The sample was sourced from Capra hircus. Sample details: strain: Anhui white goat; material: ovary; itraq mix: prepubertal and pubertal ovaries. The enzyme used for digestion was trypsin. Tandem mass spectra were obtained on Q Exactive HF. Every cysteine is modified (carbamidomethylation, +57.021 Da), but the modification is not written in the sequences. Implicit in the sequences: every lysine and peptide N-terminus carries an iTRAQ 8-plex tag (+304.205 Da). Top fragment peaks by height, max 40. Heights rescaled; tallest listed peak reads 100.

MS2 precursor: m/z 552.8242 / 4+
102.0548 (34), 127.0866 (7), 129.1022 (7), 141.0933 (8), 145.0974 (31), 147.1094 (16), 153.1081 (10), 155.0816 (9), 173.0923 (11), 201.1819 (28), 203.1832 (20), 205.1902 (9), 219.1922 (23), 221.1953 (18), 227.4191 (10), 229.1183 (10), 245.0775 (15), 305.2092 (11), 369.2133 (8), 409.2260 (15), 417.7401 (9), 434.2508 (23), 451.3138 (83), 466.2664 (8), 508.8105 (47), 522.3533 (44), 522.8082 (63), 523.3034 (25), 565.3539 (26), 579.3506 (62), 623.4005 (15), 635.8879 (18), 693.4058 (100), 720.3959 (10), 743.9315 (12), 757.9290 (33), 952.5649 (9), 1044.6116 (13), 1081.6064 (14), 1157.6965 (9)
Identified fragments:
451.3138 y1 +K
522.3533 y2 +A
623.4005 y3 +T
434.2508 b1 +E
369.2133 b3^2+ +FR
417.7401 b4^2+ +P
466.2664 b5^2+ +P
1044.6116 b6 +L
522.8082 b6^2+
1157.6965 b7 +I
579.3506 b7^2+
635.8879 b8^2+ +L
693.4058 b9^2+ +D
757.9290 b10^2+ +E
720.3959 b3-NH3
409.2260 b4-NH3^2+
145.0974 int AT-CO
155.0816 int AT-H2O
173.0923 int AT
229.1183 int LD
245.0775 int DE
102.0548 imm E
305.2092 whole tag
Peptide matches:
1. EFRPPLILDEATAK	confident
Modifications: only the fixed ones
Explained intensity: 69%